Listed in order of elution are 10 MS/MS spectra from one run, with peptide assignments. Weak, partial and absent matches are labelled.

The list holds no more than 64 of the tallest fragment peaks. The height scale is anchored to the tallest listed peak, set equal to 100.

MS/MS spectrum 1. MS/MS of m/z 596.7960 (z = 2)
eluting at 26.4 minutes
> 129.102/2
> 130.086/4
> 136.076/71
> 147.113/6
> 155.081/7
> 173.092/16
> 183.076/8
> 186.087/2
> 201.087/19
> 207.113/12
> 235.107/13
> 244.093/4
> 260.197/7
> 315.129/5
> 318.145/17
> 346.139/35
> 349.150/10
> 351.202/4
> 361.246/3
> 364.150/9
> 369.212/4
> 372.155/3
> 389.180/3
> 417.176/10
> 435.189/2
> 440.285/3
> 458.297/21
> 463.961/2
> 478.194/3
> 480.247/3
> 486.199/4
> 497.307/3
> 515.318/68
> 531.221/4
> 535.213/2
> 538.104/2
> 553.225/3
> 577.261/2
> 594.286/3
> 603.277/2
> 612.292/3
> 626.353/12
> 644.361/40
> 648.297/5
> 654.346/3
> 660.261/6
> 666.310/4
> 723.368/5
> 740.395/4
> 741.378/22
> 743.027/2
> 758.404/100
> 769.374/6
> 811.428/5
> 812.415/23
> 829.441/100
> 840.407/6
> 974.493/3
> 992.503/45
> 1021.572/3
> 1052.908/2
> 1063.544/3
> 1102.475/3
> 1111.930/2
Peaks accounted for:
y7 758.40
y8 829.44
Imm-Y 136.08
y5 515.32
y9 992.50
y6 644.36
b3-H2O 346.14
y8-NH3 812.42
y7-NH3 741.38
y4 458.30
b2 201.09
a2 173.09
int. AY 235.11
y6-H2O 626.35
int. AY-CO 207.11
b4-H2O 417.18
int. YAN 349.15
b3 364.15
b2-H2O 183.08
y2 260.20
int. GP 155.08
y1 147.11
b6-H2O 660.26
y8-H2O 811.43
int. ANE 315.13
int. NE 244.09
y7-H2O 740.40
b5-H2O 531.22
int. GPTL 369.21
y1-NH3 130.09
y5-H2O 497.31
y4-H2O 440.29
int. YANE 478.19
y9-H2O 974.49
y3 361.25
y10 1063.54
b4 435.19
y1-H2O 129.10
int. AN 186.09
Peptide: EAYANEGPTLK 0.99
Modified residues: none | Precursor mass error: +0.2 ppm | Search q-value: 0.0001 | Species: Staphylococcus aureus | Precursor neutral mass: 1191.577 Da | Residues the ladder does not order: none

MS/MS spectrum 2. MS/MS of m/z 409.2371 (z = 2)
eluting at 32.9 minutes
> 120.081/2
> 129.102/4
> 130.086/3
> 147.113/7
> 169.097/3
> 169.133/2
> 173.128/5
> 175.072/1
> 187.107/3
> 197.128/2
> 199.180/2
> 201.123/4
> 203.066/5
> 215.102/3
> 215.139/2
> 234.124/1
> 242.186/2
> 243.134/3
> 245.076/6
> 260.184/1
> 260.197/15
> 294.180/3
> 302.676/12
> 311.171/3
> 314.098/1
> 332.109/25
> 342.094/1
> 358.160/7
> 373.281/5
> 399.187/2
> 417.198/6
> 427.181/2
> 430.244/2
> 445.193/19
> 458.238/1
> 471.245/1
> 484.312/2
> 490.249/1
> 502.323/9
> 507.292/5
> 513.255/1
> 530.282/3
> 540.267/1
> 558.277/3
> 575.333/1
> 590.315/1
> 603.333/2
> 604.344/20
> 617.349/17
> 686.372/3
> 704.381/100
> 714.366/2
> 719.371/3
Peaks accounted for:
y6 704.38
int. SDE 332.11
b4 445.19
y5 617.35
y2 260.20
y4 502.32
y1 147.11
int. DEI 358.16
a4 417.20
int. DE 245.08
int. SD 203.07
a2 173.13
y3 373.28
b2 201.12
y1-H2O 129.10
y6-H2O 686.37
b5 558.28
a5 530.28
y1-NH3 130.09
int. EI 243.13
y4-H2O 484.31
y2-H2O 242.19
b4-H2O 427.18
int. EI-CO 215.14
b5-H2O 540.27
int. DEIL 471.25
int. SD-CO 175.07
int. SDE-H2O 314.10
Peptide: ISDEILK 0.99
Modified residues: none | Precursor mass error: +0.4 ppm | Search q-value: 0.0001 | Precursor neutral mass: 816.460 Da | Residues the ladder does not order: none

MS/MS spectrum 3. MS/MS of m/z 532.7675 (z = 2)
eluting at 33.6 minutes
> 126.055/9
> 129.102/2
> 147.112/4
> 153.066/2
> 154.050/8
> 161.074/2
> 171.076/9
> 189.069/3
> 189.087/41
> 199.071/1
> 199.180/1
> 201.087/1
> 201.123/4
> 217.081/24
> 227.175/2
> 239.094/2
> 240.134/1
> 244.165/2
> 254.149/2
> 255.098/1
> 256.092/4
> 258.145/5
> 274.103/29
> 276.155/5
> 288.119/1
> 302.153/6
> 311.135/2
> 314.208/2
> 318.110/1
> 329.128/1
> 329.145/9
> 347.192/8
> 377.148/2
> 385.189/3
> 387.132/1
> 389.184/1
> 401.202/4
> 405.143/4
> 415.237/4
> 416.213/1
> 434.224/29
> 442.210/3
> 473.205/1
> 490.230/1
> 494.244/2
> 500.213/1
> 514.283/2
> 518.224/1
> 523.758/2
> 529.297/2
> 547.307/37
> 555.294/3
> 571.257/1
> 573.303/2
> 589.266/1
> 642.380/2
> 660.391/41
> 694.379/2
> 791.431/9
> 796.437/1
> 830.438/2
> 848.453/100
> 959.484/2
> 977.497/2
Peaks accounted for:
y8 848.45
a2 189.09
y6 660.39
y5 547.31
b3 274.10
y4 434.22
b2 217.08
y7 791.43
y3 347.19
int. GMI 302.15
y2-H2O 258.15
y2 276.16
int. LSAE 401.20
b3-H2O 256.09
b4 405.14
y1 147.11
int. GMIL 415.24
int. LS 201.12
int. GM 189.07
prec-H2O++ 523.76
y9 977.50
a4 377.15
y5-H2O 529.30
y8-H2O 830.44
y1-H2O 129.10
int. GM-CO 161.07
y6-H2O 642.38
y9-H2O 959.48
int. ILS 314.21
int. IL 227.18
b5-H2O 500.21
a5 490.23
y4-H2O 416.21
b5 518.22
int. SAE 288.12
b4-H2O 387.13
b2-H2O 199.07
int. AE 201.09
int. IL-CO 199.18
int. EGM 318.11
Peptide: SEGMILSAEK 0.99
Modified residues: none | Precursor mass error: -1.4 ppm | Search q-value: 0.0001 | Species: Staphylococcus aureus | Precursor neutral mass: 1063.520 Da | Residues the ladder does not order: none

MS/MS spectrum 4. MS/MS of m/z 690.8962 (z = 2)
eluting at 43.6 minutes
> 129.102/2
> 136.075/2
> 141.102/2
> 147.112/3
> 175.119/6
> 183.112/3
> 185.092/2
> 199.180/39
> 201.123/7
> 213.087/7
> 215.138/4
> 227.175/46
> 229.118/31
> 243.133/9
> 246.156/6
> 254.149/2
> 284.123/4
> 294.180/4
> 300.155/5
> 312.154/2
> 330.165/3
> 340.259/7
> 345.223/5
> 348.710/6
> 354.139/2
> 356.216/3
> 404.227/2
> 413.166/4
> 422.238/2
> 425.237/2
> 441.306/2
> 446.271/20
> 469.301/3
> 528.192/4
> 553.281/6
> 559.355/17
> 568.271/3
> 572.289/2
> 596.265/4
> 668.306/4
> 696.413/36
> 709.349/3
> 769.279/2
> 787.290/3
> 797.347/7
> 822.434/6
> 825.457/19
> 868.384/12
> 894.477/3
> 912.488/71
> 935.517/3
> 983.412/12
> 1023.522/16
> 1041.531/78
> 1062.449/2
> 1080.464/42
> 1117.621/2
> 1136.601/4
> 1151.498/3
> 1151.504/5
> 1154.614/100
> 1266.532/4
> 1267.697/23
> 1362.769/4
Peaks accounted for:
y10 1154.61
y9 1041.53
y8 912.49
b2 227.18
a2 199.18
y6 696.41
y11 1267.70
y4 446.27
y7 825.46
y5 559.36
y9-H2O 1023.52
int. IE 243.13
int. TV 201.12
b3 340.26
b7 822.43
y1 175.12
y2 246.16
y6++ 348.71
y3 345.22
y10-H2O 1136.60
int. LT 215.14
int. TV-H2O 183.11
int. LIE 356.22
b4 469.30
b8 935.52
int. IES 330.17
y8-H2O 894.48
int. SEH 354.14
b10-H2O 1117.62
y7-H2O++ 404.23
int. IES-H2O 312.15
a4 441.31
Peptide: LLIESEHLTVAR 0.99
Modified residues: none | Precursor mass error: +0.4 ppm | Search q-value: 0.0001 | Species: Staphylococcus aureus | Precursor neutral mass: 1379.778 Da | Residues the ladder does not order: none
Another precursor seems to contribute: IDAPDAEDMQFK, 2+, precursor 690.31. Ions: y1 147.11, b2 229.12, y2 294.18, b3 300.16, y3 422.24, y4 553.28, y5 668.31, y6 797.35, y7 868.38, y8 983.41, y9 1080.46, y10 1151.50, y11 1266.53

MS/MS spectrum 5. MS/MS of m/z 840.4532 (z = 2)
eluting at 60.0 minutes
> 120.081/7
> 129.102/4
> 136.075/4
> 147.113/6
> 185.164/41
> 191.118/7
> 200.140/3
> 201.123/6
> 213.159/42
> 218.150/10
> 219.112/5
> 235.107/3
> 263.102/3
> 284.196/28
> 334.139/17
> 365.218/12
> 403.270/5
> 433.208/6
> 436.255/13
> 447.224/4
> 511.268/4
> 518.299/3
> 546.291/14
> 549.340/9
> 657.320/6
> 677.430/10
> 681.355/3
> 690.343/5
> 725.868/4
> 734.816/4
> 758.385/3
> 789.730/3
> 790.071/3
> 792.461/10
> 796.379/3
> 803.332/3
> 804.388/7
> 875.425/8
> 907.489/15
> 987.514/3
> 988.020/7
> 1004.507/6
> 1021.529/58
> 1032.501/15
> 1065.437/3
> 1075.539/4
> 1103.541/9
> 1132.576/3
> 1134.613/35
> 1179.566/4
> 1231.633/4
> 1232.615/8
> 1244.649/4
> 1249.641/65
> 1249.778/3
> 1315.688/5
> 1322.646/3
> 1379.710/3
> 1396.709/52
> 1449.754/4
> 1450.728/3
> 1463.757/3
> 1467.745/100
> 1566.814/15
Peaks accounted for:
y13 1467.75
y11 1249.64
y9 1021.53
y12 1396.71
b2 213.16
a2 185.16
y10 1134.61
b3 284.20
int. AFD 334.14
y14 1566.81
y8 907.49
b5 546.29
y4 436.26
y3 365.22
y2 218.15
y6 677.43
y7 792.46
y5 549.34
y11-NH3 1232.62
Imm-F 120.08
int. AF-CO 191.12
y2-NH3 201.12
y1 147.11
y9-NH3 1004.51
int. VAFD 433.21
b12 1315.69
int. AF 219.11
y12-NH3++ 690.34
int. AFDI 447.22
b11 1244.65
y13-NH3++ 725.87
y1-H2O 129.10
y9++ 511.27
y11-H2O 1231.63
a5 518.30
int. FD-CO 235.11
int. FD 263.10
y13-NH3 1450.73
y2-H2O 200.14
Peptide: IVAFDINDDKLAFAK 0.99
Modified residues: none | Precursor mass error: -0.7 ppm | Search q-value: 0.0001 | Species: Staphylococcus aureus | Precursor neutral mass: 1678.892 Da | Residues the ladder does not order: none

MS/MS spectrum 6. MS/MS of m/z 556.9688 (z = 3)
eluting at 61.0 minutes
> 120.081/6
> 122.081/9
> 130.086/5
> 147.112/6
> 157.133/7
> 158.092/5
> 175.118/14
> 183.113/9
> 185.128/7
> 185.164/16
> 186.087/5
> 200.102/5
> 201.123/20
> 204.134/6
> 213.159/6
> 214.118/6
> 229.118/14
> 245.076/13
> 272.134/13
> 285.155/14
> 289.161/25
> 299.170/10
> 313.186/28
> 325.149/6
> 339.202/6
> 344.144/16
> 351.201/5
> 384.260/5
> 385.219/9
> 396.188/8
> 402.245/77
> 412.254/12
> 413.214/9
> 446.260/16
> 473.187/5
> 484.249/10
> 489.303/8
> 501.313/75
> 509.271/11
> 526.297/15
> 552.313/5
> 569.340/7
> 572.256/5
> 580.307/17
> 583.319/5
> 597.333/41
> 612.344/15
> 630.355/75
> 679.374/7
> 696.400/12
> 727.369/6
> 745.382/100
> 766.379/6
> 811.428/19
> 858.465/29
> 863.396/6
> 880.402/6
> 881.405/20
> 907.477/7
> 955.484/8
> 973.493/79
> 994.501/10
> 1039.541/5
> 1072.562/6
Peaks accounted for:
y6 745.38
y8 973.49
y3 402.25
y4 501.31
y5 630.36
b6 597.33
y7 858.47
b3 313.19
y2 289.16
int. DL-CO 201.12
b8 811.43
b6-NH3 580.31
int. DLD 344.14
int. VL-CO 185.16
y5-H2O 612.34
b5 526.30
int. DL 229.12
int. VNA 285.16
y1 175.12
y2-NH3 272.13
int. DE 245.08
b7 696.40
b4 412.25
b5-NH3 509.27
int. AQV 299.17
int. AQVN 413.21
y3-NH3 385.22
y8-H2O 955.48
a6 569.34
a2 157.13
b7-NH3 679.37
b2 185.13
y9 1072.56
int. VN 214.12
y6-H2O 727.37
int. VL 213.16
y1-NH3 158.09
int. DLDE 473.19
int. AQ 200.10
b10 1039.54
a4 384.26
int. NA 186.09
Peptide: IAQVNAVDLDEVLNR 0.99
Modified residues: none | Precursor mass error: +0.2 ppm | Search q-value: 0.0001 | Species: Staphylococcus aureus | Precursor neutral mass: 1667.885 Da | Residues the ladder does not order: I1-A2

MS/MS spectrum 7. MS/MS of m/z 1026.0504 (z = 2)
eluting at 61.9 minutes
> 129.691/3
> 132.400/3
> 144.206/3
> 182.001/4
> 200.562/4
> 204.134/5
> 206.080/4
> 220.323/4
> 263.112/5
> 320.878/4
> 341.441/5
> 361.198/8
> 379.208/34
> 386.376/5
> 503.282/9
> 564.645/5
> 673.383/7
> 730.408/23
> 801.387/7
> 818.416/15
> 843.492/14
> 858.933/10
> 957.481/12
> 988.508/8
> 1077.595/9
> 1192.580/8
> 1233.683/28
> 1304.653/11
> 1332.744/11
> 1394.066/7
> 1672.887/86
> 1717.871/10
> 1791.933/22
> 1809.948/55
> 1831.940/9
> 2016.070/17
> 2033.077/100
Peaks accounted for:
y17 1672.89
y18 1809.95
b3 379.21
y13 1233.68
y8 730.41
y18-H2O 1791.93
b7 818.42
y9 843.49
b9-NH3 957.48
b12-NH3 1304.65
y14 1332.74
b17-H2O++ 858.93
y11 1077.60
y5 503.28
b3-H2O 361.20
y7 673.38
b7-NH3 801.39
y2 204.13
Peptide: QLHPNEVGVYALGGLGEIGK 0.99
Modified residues: none | Precursor mass error: +0.7 ppm | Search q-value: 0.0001 | Species: Staphylococcus aureus | Precursor neutral mass: 2050.086 Da | Residues the ladder does not order: Q1-L2, P4-E6, G8-V9, Y10-A11, G14-L15, G16-I18, G19-K20

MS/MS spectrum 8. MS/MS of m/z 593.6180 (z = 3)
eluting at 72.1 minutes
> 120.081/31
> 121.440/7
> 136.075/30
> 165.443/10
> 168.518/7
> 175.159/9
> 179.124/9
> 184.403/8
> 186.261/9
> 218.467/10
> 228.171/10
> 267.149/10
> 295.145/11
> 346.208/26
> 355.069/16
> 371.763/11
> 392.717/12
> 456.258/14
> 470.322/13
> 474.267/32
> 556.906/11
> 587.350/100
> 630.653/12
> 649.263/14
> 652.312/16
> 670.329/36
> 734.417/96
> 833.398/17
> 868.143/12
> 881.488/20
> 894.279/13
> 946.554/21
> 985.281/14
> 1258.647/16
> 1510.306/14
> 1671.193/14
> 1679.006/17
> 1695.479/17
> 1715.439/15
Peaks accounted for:
y5 587.35
y6 734.42
y4 474.27
Imm-F 120.08
Imm-Y 136.08
y3 346.21
y7 881.49
y4-H2O 456.26
int. FF 295.15
int. FF-CO 267.15
Peptide: ESYEGFANFFIQQAK 0.90
Modified residues: none | Precursor mass error: +0.6 ppm | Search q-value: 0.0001 | Species: Staphylococcus aureus | Precursor neutral mass: 1777.832 Da | Residues the ladder does not order: E1-N8, Q13-K15

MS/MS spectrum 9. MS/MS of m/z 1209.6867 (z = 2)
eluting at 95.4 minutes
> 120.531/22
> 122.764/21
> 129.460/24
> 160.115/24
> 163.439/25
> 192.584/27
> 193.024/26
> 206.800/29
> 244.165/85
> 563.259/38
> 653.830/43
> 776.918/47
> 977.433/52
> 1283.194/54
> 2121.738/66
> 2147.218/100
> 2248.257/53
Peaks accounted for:
y19 2147.22
y2 244.17
y20 2248.26
Peptide: AVTPELAEQLHSIFLEVIIAPK 0.60
Precursor neutral mass: 2417.359 Da

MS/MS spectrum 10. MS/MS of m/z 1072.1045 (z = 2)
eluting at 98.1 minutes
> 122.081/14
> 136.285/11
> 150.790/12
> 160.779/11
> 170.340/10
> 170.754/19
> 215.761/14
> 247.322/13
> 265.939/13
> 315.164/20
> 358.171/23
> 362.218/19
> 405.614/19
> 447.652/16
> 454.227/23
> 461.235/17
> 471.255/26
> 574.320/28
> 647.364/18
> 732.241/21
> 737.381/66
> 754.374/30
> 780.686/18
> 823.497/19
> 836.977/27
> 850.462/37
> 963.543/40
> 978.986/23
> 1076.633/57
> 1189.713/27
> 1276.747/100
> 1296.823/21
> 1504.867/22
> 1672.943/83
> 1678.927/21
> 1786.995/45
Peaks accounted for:
y11 1276.75
y15 1672.94
y6 737.38
y9 1076.63
y16 1787.00
y8 963.54
y7 850.46
b8 754.37
y5 574.32
y15++ 836.98
y10 1189.71
b5 471.26
int. SGVN 358.17
b5-NH3 454.23
y13 1504.87
y3-NH3 315.16
y4 461.24
Peptide: ISGVNPADISILLIYLEQGK 0.99
Modified residues: none | Precursor mass error: +0.4 ppm | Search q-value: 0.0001 | Species: Staphylococcus aureus | Precursor neutral mass: 2142.194 Da | Residues the ladder does not order: I1-V4, P6-A7, E17-K20

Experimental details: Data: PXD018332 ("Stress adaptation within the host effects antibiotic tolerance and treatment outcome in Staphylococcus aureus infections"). In terms of species, the sample is from Staphylococcus aureus. Insoluble protein fraction digested with trypsin by microwave-assisted digestion (60°C, 30 min), dried, dissolved in 0.1% formic acid; nanoAcquity UPLC coupled to Q Exactive, HCD fragmentation. The protease used was trypsin. The experiment used Q Exactive as its mass spectrometer.